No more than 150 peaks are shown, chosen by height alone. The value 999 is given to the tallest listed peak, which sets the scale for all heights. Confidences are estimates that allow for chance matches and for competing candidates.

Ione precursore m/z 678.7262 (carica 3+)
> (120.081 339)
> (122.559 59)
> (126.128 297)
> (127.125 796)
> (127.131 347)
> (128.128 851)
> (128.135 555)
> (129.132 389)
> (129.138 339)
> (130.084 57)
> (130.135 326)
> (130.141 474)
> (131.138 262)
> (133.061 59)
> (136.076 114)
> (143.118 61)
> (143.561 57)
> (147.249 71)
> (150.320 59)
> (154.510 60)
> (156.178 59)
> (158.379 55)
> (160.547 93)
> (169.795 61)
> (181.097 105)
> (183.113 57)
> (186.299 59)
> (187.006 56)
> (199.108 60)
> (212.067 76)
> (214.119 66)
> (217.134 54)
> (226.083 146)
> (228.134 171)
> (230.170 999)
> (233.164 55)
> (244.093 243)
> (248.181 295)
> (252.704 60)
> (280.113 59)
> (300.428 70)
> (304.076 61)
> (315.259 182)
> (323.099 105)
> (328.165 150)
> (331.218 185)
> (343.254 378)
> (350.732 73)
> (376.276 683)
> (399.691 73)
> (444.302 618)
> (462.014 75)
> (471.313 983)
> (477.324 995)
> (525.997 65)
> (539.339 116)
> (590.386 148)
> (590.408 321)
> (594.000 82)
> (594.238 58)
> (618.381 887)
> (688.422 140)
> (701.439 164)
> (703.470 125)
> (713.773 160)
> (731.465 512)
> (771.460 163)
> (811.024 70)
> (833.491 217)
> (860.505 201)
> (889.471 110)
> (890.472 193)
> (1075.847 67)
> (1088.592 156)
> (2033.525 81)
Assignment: (+229.16)-IQFLENNLDQLTK(+229.16) 0.99
Molecular formula: C86[13C]8H154N20[15N]2O27 | Calculated mass: 2033.1563 Da | Precursor mass error: +0.2 ppm | Measured neutral mass: 2033.157 Da
Peak annotations:
imm(F)	120.08
reporter	126.13
reporter	127.13
reporter	127.13
reporter	128.13
reporter	128.14
reporter	129.13
reporter	129.14
reporter	130.14
reporter	130.14
reporter	131.14
EN-H2O internal	226.08
NL internal	228.13
cleaved tag	230.17
EN internal	244.09
a1	315.26
b1	343.25
y4-H2O++	350.73
y1	376.28
b2	471.31
y2	477.32
a3	590.39
y3	590.41
b3	618.38
y4-NH3	701.44
a4	703.47
b4	731.47
y5	833.49
b5	860.51
b7	1088.59

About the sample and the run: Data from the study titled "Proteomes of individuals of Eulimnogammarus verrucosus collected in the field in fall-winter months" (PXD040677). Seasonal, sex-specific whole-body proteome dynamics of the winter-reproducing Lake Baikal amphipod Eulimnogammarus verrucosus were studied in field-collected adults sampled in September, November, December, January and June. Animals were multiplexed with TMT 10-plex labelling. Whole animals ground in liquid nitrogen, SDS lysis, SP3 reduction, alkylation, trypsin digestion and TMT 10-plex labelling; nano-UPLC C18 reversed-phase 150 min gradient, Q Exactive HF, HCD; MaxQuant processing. Sample details: organism: Eulimnogammarus verrucosus; material: whole body; setting: lake littoral, field collected. Protein digestion was performed with trypsin. Instrument: Q Exactive HF. Fragment peaks have been charge-reduced to 1+ wherever their charge could be determined.